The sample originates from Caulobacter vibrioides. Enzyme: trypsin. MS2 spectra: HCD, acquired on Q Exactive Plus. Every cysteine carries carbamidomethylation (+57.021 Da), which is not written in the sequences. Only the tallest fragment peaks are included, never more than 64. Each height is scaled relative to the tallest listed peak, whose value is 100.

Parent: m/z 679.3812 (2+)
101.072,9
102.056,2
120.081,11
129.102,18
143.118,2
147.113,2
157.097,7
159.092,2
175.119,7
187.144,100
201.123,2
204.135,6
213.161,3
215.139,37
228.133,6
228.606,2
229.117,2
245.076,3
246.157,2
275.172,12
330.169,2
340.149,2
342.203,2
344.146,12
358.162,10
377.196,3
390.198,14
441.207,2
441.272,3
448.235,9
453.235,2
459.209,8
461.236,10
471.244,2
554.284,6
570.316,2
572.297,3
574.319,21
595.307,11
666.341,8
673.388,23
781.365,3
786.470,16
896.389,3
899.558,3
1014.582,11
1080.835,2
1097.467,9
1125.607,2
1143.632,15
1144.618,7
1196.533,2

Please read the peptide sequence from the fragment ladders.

The neutral mass of the precursor (m/z 679.3812, 2+) is 1356.748 Da.

y series, reading in from the C-terminus, initial value water plus a proton (19.018):
y1 147.113: +128.095 = K
y2 204.135: +57.022 = G
y3 275.172: +71.037 = A
y4 390.198: +115.026 = D
y5 461.236: +71.038 = A
y6 574.319: +113.083 = L/I
y7 673.388: +99.069 = V
y8 786.470: +113.082 = L/I
y9 899.558: +113.088 = L/I
y10 1014.582: +115.024 = D
y11 1143.632: +129.050 = E
Delta (MH+ - last y): 214.12 = perhaps L/I + T (order unknown)

b fragments, read from the N-terminus, starting with one proton (1.007):
b2 215.139: +214.132 = perhaps L/I + T (order unknown)
b4 459.209: +244.070 = perhaps D + E, or M(+15.99) + P (order unknown)
b5 572.297: +113.088 = L/I

Together the steps give [gap 214.132]EDLLVLADAGK, with each open stretch written as its mass. Each L may be isoleucine.

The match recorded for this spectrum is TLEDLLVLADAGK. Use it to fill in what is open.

214.132 = TL (calculated 214.132)
Its calculated mass is 1356.750 Da, and the precursor gives 1356.748.

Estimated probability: 0.99
Fragment annotation: 147.113 y1, 204.135 y2, 275.172 y3, 390.198 y4, 461.236 y5, 574.319 y6, 673.388 y7, 786.470 y8, 899.558 y9, 1014.582 y10, 1143.632 y11, 215.139 b2, 459.209 b4, 572.297 b5, 129.102 y1-H2O, 441.272 y9-H2O^2+, 1125.607 y11-H2O, 554.284 b5-H2O, 187.144 a2, 201.123 internal DL-CO, 213.161 internal LV, 229.117 internal DL, 245.076 internal ED, 340.149 internal LED-H2O, 342.203 internal DLL, 358.162 internal LED, 471.244 internal LEDL, 102.056 Imm-E